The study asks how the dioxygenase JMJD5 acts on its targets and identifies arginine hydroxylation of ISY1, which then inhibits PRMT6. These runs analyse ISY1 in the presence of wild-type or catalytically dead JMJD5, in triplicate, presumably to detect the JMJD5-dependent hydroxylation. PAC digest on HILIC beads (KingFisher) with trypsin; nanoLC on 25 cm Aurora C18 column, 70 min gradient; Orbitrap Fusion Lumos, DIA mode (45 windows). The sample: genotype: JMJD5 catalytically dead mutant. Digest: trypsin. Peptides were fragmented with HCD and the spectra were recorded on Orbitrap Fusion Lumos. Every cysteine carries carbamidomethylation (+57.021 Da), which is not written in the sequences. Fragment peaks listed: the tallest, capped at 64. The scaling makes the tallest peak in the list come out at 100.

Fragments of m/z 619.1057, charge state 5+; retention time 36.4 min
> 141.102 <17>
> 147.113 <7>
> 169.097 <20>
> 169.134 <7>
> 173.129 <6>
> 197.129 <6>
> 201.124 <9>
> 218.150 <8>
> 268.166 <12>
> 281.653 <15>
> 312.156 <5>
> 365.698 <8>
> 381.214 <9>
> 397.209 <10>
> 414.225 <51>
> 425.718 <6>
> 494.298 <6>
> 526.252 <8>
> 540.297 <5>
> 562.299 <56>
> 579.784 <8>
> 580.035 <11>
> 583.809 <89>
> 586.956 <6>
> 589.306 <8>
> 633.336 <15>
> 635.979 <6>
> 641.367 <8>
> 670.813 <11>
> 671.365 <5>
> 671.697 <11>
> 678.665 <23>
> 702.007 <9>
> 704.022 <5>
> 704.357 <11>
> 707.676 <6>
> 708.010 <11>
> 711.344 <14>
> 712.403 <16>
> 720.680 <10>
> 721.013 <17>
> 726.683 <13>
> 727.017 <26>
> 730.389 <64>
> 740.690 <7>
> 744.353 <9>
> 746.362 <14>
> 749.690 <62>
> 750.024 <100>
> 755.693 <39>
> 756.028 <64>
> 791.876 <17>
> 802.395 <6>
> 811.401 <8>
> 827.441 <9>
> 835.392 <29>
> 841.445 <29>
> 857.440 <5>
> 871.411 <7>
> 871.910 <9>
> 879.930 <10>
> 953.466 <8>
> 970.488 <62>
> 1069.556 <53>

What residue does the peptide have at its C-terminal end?
That is lysine (K).

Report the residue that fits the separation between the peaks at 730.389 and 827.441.
With a residue mass of 97.053, proline (P) matches the gap of 97.052.

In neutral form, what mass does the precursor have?
Taking the proton mass 1.00728 off the m/z and then multiplying by 5 gives 3090.492 Da.

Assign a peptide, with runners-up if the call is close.
  DLGRHRDLVDEDLSHFQSGSPPAPNGFK	very strong

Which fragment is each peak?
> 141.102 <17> unassigned
> 147.113 <7> y1
> 169.097 <20> unassigned
> 169.134 <7> unassigned
> 173.129 <6> unassigned
> 197.129 <6> unassigned
> 201.124 <9> a2
> 218.150 <8> unassigned
> 268.166 <12> unassigned
> 281.653 <15> y5++
> 312.156 <5> unassigned
> 365.698 <8> y7++
> 381.214 <9> unassigned
> 397.209 <10> unassigned
> 414.225 <51> y8++
> 425.718 <6> b7++
> 494.298 <6> unassigned
> 526.252 <8> unassigned
> 540.297 <5> unassigned
> 562.299 <56> y5
> 579.784 <8> unassigned
> 580.035 <11> unassigned
> 583.809 <89> unassigned
> 586.956 <6> b15+++
> 589.306 <8> b10++
> 633.336 <15> y6
> 635.979 <6> b16+++
> 641.367 <8> unassigned
> 670.813 <11> unassigned
> 671.365 <5> unassigned
> 671.697 <11> unassigned
> 678.665 <23> b17+++
> 702.007 <9> unassigned
> 704.022 <5> unassigned
> 704.357 <11> unassigned
> 707.676 <6> b18+++
> 708.010 <11> b18+++ isotope
> 711.344 <14> b12++
> 712.403 <16> unassigned
> 720.680 <10> unassigned
> 721.013 <17> unassigned
> 726.683 <13> b19+++
> 727.017 <26> b19+++ isotope
> 730.389 <64> y7
> 740.690 <7> unassigned
> 744.353 <9> unassigned
> 746.362 <14> unassigned
> 749.690 <62> unassigned
> 750.024 <100> unassigned
> 755.693 <39> b20+++
> 756.028 <64> b20+++ isotope
> 791.876 <17> unassigned
> 802.395 <6> b14-H2O++
> 811.401 <8> b14++
> 827.441 <9> y8
> 835.392 <29> unassigned
> 841.445 <29> unassigned
> 857.440 <5> unassigned
> 871.411 <7> b15-NH3++
> 871.910 <9> b15-NH3++ isotope
> 879.930 <10> b15++
> 953.466 <8> b16++
> 970.488 <62> unassigned
> 1069.556 <53> unassigned
Further peaks fit a co-eluting peptide: APVEEAFLYAK (2+), giving b2 169.097, y2 218.150, b3 268.166, y3 381.214, b4 397.209, y4 494.298, b5 526.252, y5 641.367, y6 712.403, b7 744.353, y7 841.445, b8 857.440, y8 970.488, y9 1069.556